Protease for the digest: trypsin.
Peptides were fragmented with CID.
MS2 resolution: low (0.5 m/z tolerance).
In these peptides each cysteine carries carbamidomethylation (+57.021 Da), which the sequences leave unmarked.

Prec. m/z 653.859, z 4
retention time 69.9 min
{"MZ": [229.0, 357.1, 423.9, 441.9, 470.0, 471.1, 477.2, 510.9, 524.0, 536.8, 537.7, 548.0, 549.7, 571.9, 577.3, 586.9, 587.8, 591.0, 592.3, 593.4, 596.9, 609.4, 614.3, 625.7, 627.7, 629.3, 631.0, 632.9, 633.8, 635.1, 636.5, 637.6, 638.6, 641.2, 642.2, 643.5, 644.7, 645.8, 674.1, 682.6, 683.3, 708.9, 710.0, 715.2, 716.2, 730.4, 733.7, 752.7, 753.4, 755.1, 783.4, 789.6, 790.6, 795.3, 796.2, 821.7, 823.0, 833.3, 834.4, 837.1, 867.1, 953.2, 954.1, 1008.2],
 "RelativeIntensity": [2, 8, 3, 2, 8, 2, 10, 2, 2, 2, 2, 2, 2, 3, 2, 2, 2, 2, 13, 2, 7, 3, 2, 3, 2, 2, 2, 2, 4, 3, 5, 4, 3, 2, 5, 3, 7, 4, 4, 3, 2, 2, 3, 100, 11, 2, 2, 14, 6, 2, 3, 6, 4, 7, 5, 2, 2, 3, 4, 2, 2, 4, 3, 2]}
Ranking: {"LDQLPPFHVVAELTVPTAAHLSEK": 0.99}
Modified residues: none; Chemical formula: C120H190N30O35; Calculated monoisotopic mass: 2611.4010 Da; Matched intensity: 47%; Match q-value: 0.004
Fragment assignments: 357.1 -> b3 | 470.0 -> b4 | 471.1 -> b4 iso1 | 477.2 -> y9^2 | 633.8 -> y12^2 | 715.2 -> y20^3 | 730.4 -> b13^2 | 733.7 -> y14^2 | 752.7 -> y21^3 | 953.2 -> y9 | 954.1 -> y9 iso1